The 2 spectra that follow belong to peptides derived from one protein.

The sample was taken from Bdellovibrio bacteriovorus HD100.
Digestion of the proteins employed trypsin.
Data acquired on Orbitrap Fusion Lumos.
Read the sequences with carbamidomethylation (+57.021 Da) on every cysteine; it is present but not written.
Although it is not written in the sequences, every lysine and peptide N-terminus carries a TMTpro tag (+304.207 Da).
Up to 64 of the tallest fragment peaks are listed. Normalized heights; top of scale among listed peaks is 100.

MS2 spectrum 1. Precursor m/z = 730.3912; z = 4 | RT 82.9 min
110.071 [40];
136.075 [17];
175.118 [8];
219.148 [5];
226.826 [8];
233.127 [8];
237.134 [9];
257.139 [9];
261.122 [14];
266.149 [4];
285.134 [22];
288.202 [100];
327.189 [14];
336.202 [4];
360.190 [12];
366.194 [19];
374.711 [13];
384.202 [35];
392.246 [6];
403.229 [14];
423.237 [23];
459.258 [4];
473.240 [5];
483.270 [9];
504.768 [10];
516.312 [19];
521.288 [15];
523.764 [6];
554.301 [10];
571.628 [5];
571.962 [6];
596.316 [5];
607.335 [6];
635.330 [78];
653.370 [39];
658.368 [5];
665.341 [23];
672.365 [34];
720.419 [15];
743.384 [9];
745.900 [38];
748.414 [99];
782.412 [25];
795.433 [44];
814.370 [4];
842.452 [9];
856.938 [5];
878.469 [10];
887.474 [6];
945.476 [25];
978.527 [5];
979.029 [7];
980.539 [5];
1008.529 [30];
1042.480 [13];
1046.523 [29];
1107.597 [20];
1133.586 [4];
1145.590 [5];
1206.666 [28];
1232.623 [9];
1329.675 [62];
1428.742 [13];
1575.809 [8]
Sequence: SENLPYVVHFVPSVTYEHIDLR
Assignment confidence: secure, 99%
What each peak is:
175.118,y1+ +R
288.202,y2+ +L
403.229,y3+ +D
516.312,y4+ +I
653.370,y5+ +H
327.189,y5++
782.412,y6+ +E
945.476,y7+ +Y
473.240,y7++
1046.523,y8+ +T
523.764,y8++
1145.590,y9+ +V
1232.623,y10+ +S
1329.675,y11+ +P
665.341,y11++
1428.742,y12+ +V
1575.809,y13+ +F
856.938,y14++ +H
571.628,y14+++
392.246,b1+ +S
521.288,b2+ +E
635.330,b3+ +N
748.414,b4+ +L
1008.529,b6+ +PY
1107.597,b7+ +V
1206.666,b8+ +V
672.365,b9++ +H
745.900,b10++ +F
795.433,b11++ +V
887.474,b13++ +PS
1133.586,b17++
878.469,b13-H2O++
978.527,b15-H2O++
979.029,b15-NH3++
607.335,a3+
720.419,a4+
980.539,a6+
233.127,internal PY-CO
237.134,internal VH
257.139,internal HF-CO
261.122,internal PY
285.134,internal HF
336.202,internal VVH
360.190,internal PYV
384.202,internal VHF
459.258,internal PYVV
483.270,internal VVHF
596.316,internal PYVVH
743.384,internal PYVVHF
110.071,imm H
136.075,imm Y
571.962,y14+++ iso1

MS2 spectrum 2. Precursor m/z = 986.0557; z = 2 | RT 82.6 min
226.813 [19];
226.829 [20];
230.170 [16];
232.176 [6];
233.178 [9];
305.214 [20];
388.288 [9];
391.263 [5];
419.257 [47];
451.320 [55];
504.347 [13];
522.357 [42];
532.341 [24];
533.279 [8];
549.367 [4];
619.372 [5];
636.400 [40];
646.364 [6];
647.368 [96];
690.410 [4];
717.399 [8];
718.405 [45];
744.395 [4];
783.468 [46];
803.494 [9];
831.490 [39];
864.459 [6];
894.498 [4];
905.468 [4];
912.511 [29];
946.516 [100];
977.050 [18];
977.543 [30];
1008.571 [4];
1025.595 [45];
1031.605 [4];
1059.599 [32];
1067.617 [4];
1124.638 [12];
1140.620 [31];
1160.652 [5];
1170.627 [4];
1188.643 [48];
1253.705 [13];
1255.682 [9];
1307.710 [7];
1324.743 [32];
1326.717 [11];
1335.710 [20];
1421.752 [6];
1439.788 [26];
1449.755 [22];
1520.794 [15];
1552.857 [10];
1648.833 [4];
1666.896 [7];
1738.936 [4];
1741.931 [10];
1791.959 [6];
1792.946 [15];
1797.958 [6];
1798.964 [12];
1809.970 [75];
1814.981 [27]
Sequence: NLDALDLEFNAK
Assignment confidence: secure, 99%
What each peak is:
451.320,y1+ +K
522.357,y2+ +A
636.400,y3+ +N
783.468,y4+ +F
912.511,y5+ +E
1025.595,y6+ +L
1140.620,y7+ +D
1253.705,y8+ +L
1324.743,y9+ +A
1552.857,y11+ +LD
419.257,b1+ +N
532.341,b2+ +L
647.368,b3+ +D
718.405,b4+ +A
831.490,b5+ +L
946.516,b6+ +D
1059.599,b7+ +L
1188.643,b8+ +E
1335.710,b9+ +F
1449.755,b10+ +N
1520.794,b11+ +A
894.498,y5-H2O+
1008.571,y6-NH3+
1307.710,y9-NH3+
1421.752,y10-H2O+
1170.627,b8-H2O+
391.263,a1+
504.347,a2+
619.372,a3+
690.410,a4+
803.494,a5+
1031.605,a7+
1160.652,a8+
977.050,precursor-H2O++
977.543,precursor-NH3++
305.214,whole tag
Probable co-eluting peptide: NDIAMGPLINAAALER, charge 2, m/z 987.04; its peaks: y7+ 744.395, y10+ 1067.617, y11+ 1124.638, y12+ 1255.682, y13+ 1326.717, b15+ 1798.964

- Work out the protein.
  ABC transporter, substrate binding protein (appA, Q6ML31).

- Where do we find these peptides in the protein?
  SENLPYVVHFVPSVTYEHIDLR (288-309), NLDALDLEFNAK (496-507).

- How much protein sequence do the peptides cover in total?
  34 of 564 residues, which is 6%.